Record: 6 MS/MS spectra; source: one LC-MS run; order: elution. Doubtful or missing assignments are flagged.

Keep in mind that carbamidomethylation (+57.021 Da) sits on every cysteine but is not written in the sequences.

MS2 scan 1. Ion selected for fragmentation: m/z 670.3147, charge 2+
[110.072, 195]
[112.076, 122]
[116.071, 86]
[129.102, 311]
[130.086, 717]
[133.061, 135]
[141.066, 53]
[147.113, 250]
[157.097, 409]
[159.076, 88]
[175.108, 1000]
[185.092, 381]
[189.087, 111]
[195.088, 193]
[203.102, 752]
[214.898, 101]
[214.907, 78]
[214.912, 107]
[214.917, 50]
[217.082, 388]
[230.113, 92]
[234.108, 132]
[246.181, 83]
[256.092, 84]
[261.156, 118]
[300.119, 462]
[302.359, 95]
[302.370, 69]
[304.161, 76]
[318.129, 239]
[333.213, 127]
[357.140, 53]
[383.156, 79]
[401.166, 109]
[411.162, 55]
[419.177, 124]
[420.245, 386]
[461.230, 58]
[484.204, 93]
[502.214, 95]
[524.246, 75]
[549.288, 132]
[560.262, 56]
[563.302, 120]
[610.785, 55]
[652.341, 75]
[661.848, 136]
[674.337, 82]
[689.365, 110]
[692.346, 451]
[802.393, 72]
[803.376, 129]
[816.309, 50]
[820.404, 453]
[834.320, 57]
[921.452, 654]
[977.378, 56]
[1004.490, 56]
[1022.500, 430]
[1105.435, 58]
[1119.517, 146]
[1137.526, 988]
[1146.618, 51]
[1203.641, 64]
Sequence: unknown
Observed mass: 1338.615 Da

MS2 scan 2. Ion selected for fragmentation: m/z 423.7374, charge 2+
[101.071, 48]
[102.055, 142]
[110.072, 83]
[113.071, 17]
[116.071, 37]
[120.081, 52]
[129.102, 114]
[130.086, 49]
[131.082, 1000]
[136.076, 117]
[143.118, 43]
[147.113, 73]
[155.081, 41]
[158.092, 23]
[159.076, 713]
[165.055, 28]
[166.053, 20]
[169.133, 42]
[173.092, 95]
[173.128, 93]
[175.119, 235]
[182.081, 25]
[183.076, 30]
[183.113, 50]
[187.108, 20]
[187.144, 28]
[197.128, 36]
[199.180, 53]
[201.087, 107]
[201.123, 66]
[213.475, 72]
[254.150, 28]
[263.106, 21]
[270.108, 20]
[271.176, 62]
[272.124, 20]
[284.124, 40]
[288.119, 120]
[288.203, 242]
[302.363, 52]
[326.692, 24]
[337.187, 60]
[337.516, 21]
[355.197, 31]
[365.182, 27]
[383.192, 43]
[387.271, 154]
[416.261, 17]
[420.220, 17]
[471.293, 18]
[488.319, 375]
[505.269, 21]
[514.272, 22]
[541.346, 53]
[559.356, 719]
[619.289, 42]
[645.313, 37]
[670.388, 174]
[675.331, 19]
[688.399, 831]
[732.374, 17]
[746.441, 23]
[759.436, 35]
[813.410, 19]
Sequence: SAEATVIR 99%
Molecular formula: C35H63N11O13; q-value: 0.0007; Protein match: Lon protease (lon, A0A128JGR0); Position in protein: 294-301; Observed mass: 845.460 Da
Interpreted peaks:
[101.071, 48] <unknown>
[102.055, 142] <immonium E>
[110.072, 83] <unknown>
[113.071, 17] <unknown>
[116.071, 37] <unknown>
[120.081, 52] <unknown>
[129.102, 114] <unknown>
[130.086, 49] <unknown>
[131.082, 1000] <a2>
[136.076, 117] <unknown>
[143.118, 43] <unknown>
[147.113, 73] <unknown>
[155.081, 41] <internal-AT-18>
[158.092, 23] <y1-17>
[159.076, 713] <b2>
[165.055, 28] <unknown>
[166.053, 20] <unknown>
[169.133, 42] <unknown>
[173.092, 95] <internal-AT>
[173.128, 93] <internal-TV-28>
[175.119, 235] <y1>
[182.081, 25] <unknown>
[183.076, 30] <internal-AE-18>
[183.113, 50] <internal-TV-18>
[187.108, 20] <unknown>
[187.144, 28] <unknown>
[197.128, 36] <unknown>
[199.180, 53] <unknown>
[201.087, 107] <internal-AE>
[201.123, 66] <internal-TV>
[213.475, 72] <unknown>
[254.150, 28] <unknown>
[263.106, 21] <unknown>
[270.108, 20] <b3-18>
[271.176, 62] <y2-17>
[272.124, 20] <internal-AEA>
[284.124, 40] <unknown>
[288.119, 120] <b3>
[288.203, 242] <y2>
[302.363, 52] <unknown>
[326.692, 24] <unknown>
[337.187, 60] <unknown>
[337.516, 21] <unknown>
[355.197, 31] <unknown>
[365.182, 27] <unknown>
[383.192, 43] <unknown>
[387.271, 154] <y3>
[416.261, 17] <unknown>
[420.220, 17] <unknown>
[471.293, 18] <y4-17>
[488.319, 375] <y4>
[505.269, 21] <unknown>
[514.272, 22] <unknown>
[541.346, 53] <y5-18>
[559.356, 719] <y5>
[619.289, 42] <unknown>
[645.313, 37] <unknown>
[670.388, 174] <y6-18>
[675.331, 19] <unknown>
[688.399, 831] <y6>
[732.374, 17] <unknown>
[746.441, 23] <unknown>
[759.436, 35] <y7>
[813.410, 19] <unknown>

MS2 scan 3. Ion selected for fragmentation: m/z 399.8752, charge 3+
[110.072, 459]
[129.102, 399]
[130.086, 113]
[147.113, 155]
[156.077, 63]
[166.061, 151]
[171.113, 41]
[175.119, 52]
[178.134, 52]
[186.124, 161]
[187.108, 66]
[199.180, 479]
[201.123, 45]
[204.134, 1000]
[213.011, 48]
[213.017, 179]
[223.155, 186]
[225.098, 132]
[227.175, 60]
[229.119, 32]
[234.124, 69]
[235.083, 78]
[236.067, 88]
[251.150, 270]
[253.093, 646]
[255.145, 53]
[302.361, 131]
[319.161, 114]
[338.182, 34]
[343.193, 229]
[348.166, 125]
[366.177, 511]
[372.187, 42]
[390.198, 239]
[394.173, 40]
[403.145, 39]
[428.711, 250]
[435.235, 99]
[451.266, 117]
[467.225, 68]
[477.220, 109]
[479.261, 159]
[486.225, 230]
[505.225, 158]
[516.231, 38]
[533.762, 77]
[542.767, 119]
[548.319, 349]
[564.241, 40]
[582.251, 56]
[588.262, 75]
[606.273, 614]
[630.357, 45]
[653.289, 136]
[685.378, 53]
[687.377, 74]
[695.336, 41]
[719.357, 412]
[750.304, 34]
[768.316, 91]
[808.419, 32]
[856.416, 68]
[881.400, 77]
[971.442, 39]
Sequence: LIDHITDADGK 99%
Molecular formula: C51H84N14O19; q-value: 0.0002; Observed mass: 1196.604 Da
Interpreted peaks:
[110.072, 459] <immonium H>
[129.102, 399] <y1-18>
[130.086, 113] <y1-17>
[147.113, 155] <y1>
[156.077, 63] <unknown>
[166.061, 151] <unknown>
[171.113, 41] <unknown>
[175.119, 52] <unknown>
[178.134, 52] <unknown>
[186.124, 161] <y2-18>
[187.108, 66] <y2-17>
[199.180, 479] <a2>
[201.123, 45] <internal-ID-28>
[204.134, 1000] <y2>
[213.011, 48] <unknown>
[213.017, 179] <unknown>
[223.155, 186] <internal-HI-28>
[225.098, 132] <internal-DH-28>
[227.175, 60] <b2>
[229.119, 32] <internal-ID>
[234.124, 69] <unknown>
[235.083, 78] <unknown>
[236.067, 88] <unknown>
[251.150, 270] <internal-HI>
[253.093, 646] <internal-DH>
[255.145, 53] <unknown>
[302.361, 131] <unknown>
[319.161, 114] <y3>
[338.182, 34] <unknown>
[343.193, 229] <unknown>
[348.166, 125] <unknown>
[366.177, 511] <internal-IDH>
[372.187, 42] <y4-18>
[390.198, 239] <y4>
[394.173, 40] <unknown>
[403.145, 39] <internal-TDAD>
[428.711, 250] <y8^2>
[435.235, 99] <unknown>
[451.266, 117] <a4>
[467.225, 68] <internal-DHIT>
[477.220, 109] <y9-18^2>
[479.261, 159] <b4>
[486.225, 230] <y9^2>
[505.225, 158] <y5>
[516.231, 38] <unknown>
[533.762, 77] <y10-18^2>
[542.767, 119] <y10^2>
[548.319, 349] <unknown>
[564.241, 40] <unknown>
[582.251, 56] <unknown>
[588.262, 75] <y6-18>
[606.273, 614] <y6>
[630.357, 45] <unknown>
[653.289, 136] <unknown>
[685.378, 53] <unknown>
[687.377, 74] <unknown>
[695.336, 41] <unknown>
[719.357, 412] <y7>
[750.304, 34] <unknown>
[768.316, 91] <unknown>
[808.419, 32] <b7>
[856.416, 68] <y8>
[881.400, 77] <unknown>
[971.442, 39] <y9>

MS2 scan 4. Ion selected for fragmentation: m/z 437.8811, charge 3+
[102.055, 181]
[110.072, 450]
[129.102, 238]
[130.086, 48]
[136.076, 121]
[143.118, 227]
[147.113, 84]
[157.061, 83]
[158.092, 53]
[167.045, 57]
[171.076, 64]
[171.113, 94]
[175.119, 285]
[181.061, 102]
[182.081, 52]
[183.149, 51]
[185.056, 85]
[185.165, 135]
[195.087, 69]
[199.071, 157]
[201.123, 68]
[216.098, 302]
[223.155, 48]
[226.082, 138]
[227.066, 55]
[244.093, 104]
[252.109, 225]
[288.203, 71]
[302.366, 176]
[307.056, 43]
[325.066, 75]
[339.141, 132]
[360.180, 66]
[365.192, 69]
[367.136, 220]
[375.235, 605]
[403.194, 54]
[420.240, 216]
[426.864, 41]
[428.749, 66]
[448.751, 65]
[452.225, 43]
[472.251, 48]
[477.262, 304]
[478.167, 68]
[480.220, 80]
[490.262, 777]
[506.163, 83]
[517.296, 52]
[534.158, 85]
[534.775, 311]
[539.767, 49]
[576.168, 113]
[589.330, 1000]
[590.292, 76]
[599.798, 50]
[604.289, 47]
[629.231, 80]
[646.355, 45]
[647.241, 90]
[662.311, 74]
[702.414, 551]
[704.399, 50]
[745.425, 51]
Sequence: NEDGGHIVDSLR 99%
Molecular formula: C53H86N18O21; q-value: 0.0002; Observed mass: 1310.621 Da
Interpreted peaks:
[102.055, 181] <immonium E>
[110.072, 450] <immonium H>
[129.102, 238] <unknown>
[130.086, 48] <unknown>
[136.076, 121] <unknown>
[143.118, 227] <unknown>
[147.113, 84] <unknown>
[157.061, 83] <unknown>
[158.092, 53] <y1-17>
[167.045, 57] <unknown>
[171.076, 64] <unknown>
[171.113, 94] <unknown>
[175.119, 285] <y1>
[181.061, 102] <unknown>
[182.081, 52] <unknown>
[183.149, 51] <unknown>
[185.056, 85] <unknown>
[185.165, 135] <unknown>
[195.087, 69] <internal-GH>
[199.071, 157] <unknown>
[201.123, 68] <internal-SL>
[216.098, 302] <a2>
[223.155, 48] <unknown>
[226.082, 138] <b2-18>
[227.066, 55] <b2-17>
[244.093, 104] <b2>
[252.109, 225] <internal-GGH>
[288.203, 71] <y2>
[302.366, 176] <unknown>
[307.056, 43] <unknown>
[325.066, 75] <unknown>
[339.141, 132] <unknown>
[360.180, 66] <unknown>
[365.192, 69] <internal-GGHI>
[367.136, 220] <internal-DGGH>
[375.235, 605] <y3>
[403.194, 54] <unknown>
[420.240, 216] <y7^2>
[426.864, 41] <unknown>
[428.749, 66] <unknown>
[448.751, 65] <y8^2>
[452.225, 43] <unknown>
[472.251, 48] <y4-18>
[477.262, 304] <y9^2>
[478.167, 68] <unknown>
[480.220, 80] <unknown>
[490.262, 777] <y4>
[506.163, 83] <unknown>
[517.296, 52] <unknown>
[534.158, 85] <unknown>
[534.775, 311] <y10^2>
[539.767, 49] <unknown>
[576.168, 113] <unknown>
[589.330, 1000] <y5>
[590.292, 76] <y11-18^2>
[599.798, 50] <unknown>
[604.289, 47] <unknown>
[629.231, 80] <unknown>
[646.355, 45] <unknown>
[647.241, 90] <unknown>
[662.311, 74] <unknown>
[702.414, 551] <y6>
[704.399, 50] <unknown>
[745.425, 51] <unknown>

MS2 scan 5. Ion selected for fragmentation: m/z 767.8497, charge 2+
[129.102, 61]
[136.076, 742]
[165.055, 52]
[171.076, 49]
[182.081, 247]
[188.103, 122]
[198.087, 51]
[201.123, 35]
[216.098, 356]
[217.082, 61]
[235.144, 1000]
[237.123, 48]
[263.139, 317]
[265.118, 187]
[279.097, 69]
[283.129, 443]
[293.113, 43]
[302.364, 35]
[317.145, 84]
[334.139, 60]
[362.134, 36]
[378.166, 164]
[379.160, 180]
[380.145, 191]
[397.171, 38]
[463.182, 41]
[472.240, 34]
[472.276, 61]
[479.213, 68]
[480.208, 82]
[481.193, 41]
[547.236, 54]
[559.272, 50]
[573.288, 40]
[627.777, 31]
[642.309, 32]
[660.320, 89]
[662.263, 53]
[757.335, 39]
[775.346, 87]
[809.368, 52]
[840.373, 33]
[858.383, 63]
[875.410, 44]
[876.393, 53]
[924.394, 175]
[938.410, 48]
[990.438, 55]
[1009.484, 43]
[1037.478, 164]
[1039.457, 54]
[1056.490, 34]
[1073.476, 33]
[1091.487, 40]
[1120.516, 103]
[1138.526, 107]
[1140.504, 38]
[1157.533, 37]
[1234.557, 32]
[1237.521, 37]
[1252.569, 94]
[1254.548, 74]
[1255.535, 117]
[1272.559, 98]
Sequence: VYDTSKDDITNTY 99%
Molecular formula: C66H99N15O27; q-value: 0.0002; Protein match: ABC transporter substrate-binding protein (JBJ86_14380, A0AAN5T1Y5); Position in protein: 301-313; Observed mass: 1533.685 Da
Interpreted peaks:
[129.102, 61] <unknown>
[136.076, 742] <immonium Y>
[165.055, 52] <unknown>
[171.076, 49] <unknown>
[182.081, 247] <y1>
[188.103, 122] <internal-TN-28>
[198.087, 51] <internal-TN-18>
[201.123, 35] <unknown>
[216.098, 356] <internal-TN>
[217.082, 61] <internal-DT>
[235.144, 1000] <a2>
[237.123, 48] <unknown>
[263.139, 317] <b2>
[265.118, 187] <y2-18>
[279.097, 69] <internal-YD>
[283.129, 443] <y2>
[293.113, 43] <unknown>
[302.364, 35] <unknown>
[317.145, 84] <internal-TNT>
[334.139, 60] <unknown>
[362.134, 36] <unknown>
[378.166, 164] <b3>
[379.160, 180] <y3-18>
[380.145, 191] <y3-17>
[397.171, 38] <y3>
[463.182, 41] <unknown>
[472.240, 34] <internal-KDDI>
[472.276, 61] <unknown>
[479.213, 68] <b4>
[480.208, 82] <y4-18>
[481.193, 41] <y4-17>
[547.236, 54] <unknown>
[559.272, 50] <unknown>
[573.288, 40] <unknown>
[627.777, 31] <y11-18^2>
[642.309, 32] <unknown>
[660.320, 89] <unknown>
[662.263, 53] <unknown>
[757.335, 39] <unknown>
[775.346, 87] <unknown>
[809.368, 52] <b7>
[840.373, 33] <unknown>
[858.383, 63] <unknown>
[875.410, 44] <unknown>
[876.393, 53] <unknown>
[924.394, 175] <b8>
[938.410, 48] <unknown>
[990.438, 55] <unknown>
[1009.484, 43] <a9>
[1037.478, 164] <b9>
[1039.457, 54] <y9-17>
[1056.490, 34] <y9>
[1073.476, 33] <unknown>
[1091.487, 40] <unknown>
[1120.516, 103] <b10-18>
[1138.526, 107] <b10>
[1140.504, 38] <y10-17>
[1157.533, 37] <y10>
[1234.557, 32] <b11-18>
[1237.521, 37] <unknown>
[1252.569, 94] <b11>
[1254.548, 74] <y11-18>
[1255.535, 117] <y11-17>
[1272.559, 98] <y11>

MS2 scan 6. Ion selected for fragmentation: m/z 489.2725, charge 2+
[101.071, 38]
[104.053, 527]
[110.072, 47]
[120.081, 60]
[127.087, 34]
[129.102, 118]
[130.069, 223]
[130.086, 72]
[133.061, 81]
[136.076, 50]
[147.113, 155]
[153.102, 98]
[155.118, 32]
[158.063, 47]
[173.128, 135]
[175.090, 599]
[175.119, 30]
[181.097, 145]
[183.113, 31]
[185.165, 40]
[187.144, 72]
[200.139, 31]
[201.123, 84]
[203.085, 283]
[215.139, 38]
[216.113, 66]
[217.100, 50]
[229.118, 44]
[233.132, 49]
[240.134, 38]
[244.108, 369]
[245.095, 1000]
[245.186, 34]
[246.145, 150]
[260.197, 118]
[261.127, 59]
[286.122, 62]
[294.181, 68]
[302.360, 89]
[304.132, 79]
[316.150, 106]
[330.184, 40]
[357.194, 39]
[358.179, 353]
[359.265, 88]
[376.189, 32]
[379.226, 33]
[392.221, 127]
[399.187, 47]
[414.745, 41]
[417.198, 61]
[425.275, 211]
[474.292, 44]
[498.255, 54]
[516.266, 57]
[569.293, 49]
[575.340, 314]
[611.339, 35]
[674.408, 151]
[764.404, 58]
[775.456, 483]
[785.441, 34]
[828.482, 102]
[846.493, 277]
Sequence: MATVTDVLK 99%
Molecular formula: C42H76N10O14S; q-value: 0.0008; Observed mass: 976.530 Da
Interpreted peaks:
[101.071, 38] <unknown>
[104.053, 527] <immonium M>
[110.072, 47] <unknown>
[120.081, 60] <unknown>
[127.087, 34] <unknown>
[129.102, 118] <y1-18>
[130.069, 223] <unknown>
[130.086, 72] <y1-17>
[133.061, 81] <unknown>
[136.076, 50] <unknown>
[147.113, 155] <y1>
[153.102, 98] <unknown>
[155.118, 32] <unknown>
[158.063, 47] <unknown>
[173.128, 135] <internal-TV-28>
[175.090, 599] <a2>
[175.119, 30] <unknown>
[181.097, 145] <unknown>
[183.113, 31] <internal-TV-18>
[185.165, 40] <unknown>
[187.144, 72] <unknown>
[200.139, 31] <unknown>
[201.123, 84] <internal-TV>
[203.085, 283] <b2>
[215.139, 38] <unknown>
[216.113, 66] <unknown>
[217.100, 50] <unknown>
[229.118, 44] <unknown>
[233.132, 49] <unknown>
[240.134, 38] <unknown>
[244.108, 369] <unknown>
[245.095, 1000] <unknown>
[245.186, 34] <unknown>
[246.145, 150] <unknown>
[260.197, 118] <y2>
[261.127, 59] <unknown>
[286.122, 62] <b3-18>
[294.181, 68] <unknown>
[302.360, 89] <unknown>
[304.132, 79] <b3>
[316.150, 106] <internal-VTD>
[330.184, 40] <unknown>
[357.194, 39] <unknown>
[358.179, 353] <unknown>
[359.265, 88] <y3>
[376.189, 32] <unknown>
[379.226, 33] <y7-18^2>
[392.221, 127] <unknown>
[399.187, 47] <unknown>
[414.745, 41] <y8-18^2>
[417.198, 61] <internal-TVTD>
[425.275, 211] <unknown>
[474.292, 44] <y4>
[498.255, 54] <unknown>
[516.266, 57] <unknown>
[569.293, 49] <unknown>
[575.340, 314] <y5>
[611.339, 35] <unknown>
[674.408, 151] <y6>
[764.404, 58] <unknown>
[775.456, 483] <y7>
[785.441, 34] <unknown>
[828.482, 102] <y8-18>
[846.493, 277] <y8>

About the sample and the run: Sample from Legionella pneumophila. The digest was prepared with trypsin. Spectra were recorded on Q Exactive using HCD fragmentation.